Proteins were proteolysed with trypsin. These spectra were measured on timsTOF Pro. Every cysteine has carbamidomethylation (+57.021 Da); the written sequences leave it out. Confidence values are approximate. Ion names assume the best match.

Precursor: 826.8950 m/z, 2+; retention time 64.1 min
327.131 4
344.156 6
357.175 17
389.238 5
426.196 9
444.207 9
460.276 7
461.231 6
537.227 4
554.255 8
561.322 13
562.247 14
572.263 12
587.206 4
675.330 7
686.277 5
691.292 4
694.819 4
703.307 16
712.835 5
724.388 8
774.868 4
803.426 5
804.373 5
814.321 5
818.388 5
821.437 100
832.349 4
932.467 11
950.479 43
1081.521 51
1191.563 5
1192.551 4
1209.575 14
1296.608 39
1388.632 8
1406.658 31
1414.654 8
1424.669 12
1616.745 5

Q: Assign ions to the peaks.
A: 389.24 (y3 +EIK) | 460.28 (y4 +A) | 561.32 (y5 +T) | 724.39 (y6 +Y) | 821.44 (y7 +P) | 950.48 (y8 +E) | 1081.52 (y9 +M) | 1209.58 (y10 +Q) | 1296.61 (y11 +S) | 1424.67 (y12 +Q) | 712.84 (y12++) | 357.18 (b3 +DLQ) | 444.21 (b4 +S) | 572.26 (b5 +Q) | 703.31 (b6 +M) | 832.35 (b7 +E) | 803.43 (y7-H2O) | 932.47 (y8-H2O) | 1191.56 (y10-H2O) | 1192.55 (y10-NH3) | 1406.66 (y12-H2O) | 426.20 (b4-H2O) | 554.26 (b5-H2O) | 686.28 (b6-NH3) | 818.39 (parent-NH3++) | 344.16 (internal QSQ) | 562.25 (internal PYTAE) | 675.33 (internal PYTAEI)

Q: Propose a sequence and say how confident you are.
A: DLQSQMEPYTAEIK (99%)

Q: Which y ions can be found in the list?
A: y3, y4, y5, y6, y7, y8, y9, y10, y11 and y12.

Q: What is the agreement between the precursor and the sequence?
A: By calculation the m/z is 826.8954, which means an error of -0.5 ppm.